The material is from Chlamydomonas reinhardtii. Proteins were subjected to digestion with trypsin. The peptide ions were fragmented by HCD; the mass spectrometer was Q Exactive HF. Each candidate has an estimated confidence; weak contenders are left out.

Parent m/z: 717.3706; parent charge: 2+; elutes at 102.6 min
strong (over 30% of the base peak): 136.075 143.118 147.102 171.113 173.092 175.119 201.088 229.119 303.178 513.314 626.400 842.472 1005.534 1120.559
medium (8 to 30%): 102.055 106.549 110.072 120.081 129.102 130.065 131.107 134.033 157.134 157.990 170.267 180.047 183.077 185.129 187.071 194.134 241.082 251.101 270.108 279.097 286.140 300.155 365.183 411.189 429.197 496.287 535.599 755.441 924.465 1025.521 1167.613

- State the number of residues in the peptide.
  A total of 12 residues.

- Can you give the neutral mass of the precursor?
  Mass (neutral) 1432.727 Da, computed as (m/z − 1.00728) × 2.

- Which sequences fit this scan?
    EALDYSELPIQR: high, 99%

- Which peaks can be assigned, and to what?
  102.06	a1
136.08	Imm-Y
157.13	AL-CO internal
173.09	a2
175.12	y1
183.08	b2-H2O
185.13	AL internal
201.09	b2
229.12	LD internal
251.10	YS internal
279.10	DY internal
300.16	ALD internal
303.18	y2
411.19	b4-H2O
429.20	b4
496.29	y4-NH3
513.31	y4
626.40	y5
755.44	y6
842.47	y7
1005.53	y8
1120.56	y9

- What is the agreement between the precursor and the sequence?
  From the calculated m/z, 717.3672, an error of +4.8 ppm follows.

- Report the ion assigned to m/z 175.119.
  The m/z 175.119 peak is y1, meaning the last residue (R), charge 1+.